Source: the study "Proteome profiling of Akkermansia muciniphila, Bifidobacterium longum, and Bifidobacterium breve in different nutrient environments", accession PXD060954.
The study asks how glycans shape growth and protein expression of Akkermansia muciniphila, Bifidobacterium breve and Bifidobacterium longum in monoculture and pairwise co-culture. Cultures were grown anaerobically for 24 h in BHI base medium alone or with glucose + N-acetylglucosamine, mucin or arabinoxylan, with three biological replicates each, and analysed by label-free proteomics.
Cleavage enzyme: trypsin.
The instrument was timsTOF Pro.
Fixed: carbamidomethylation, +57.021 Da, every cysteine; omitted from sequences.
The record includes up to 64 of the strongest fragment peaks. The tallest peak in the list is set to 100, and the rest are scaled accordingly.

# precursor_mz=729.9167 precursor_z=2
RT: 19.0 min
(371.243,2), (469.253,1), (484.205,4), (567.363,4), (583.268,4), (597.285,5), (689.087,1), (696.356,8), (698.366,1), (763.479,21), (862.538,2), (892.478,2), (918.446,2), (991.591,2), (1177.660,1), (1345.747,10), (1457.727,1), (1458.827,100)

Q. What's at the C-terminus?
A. Arginine (R)

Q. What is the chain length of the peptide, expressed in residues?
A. Number of residues: 14.

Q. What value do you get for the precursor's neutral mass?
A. By the relation M = (m/z − 1.00728) × 2, M is 1457.819 Da.

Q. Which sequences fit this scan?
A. IPAADEVPVPVVPR
Reliability: 0.99

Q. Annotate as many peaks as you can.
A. y3+ (371.24), int PAADE (484.21), y5+ (567.36), int PAADEV (583.27), b6+ (597.29), b7+ (696.36), y7+ (763.48), y8+ (862.54), b9+ (892.48), y9+ (991.59), y11+ (1177.66), y13+ (1345.75), prec+ (1458.83)

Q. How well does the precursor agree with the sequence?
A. Theoretical m/z = 729.9194, thus error = -3.7 ppm.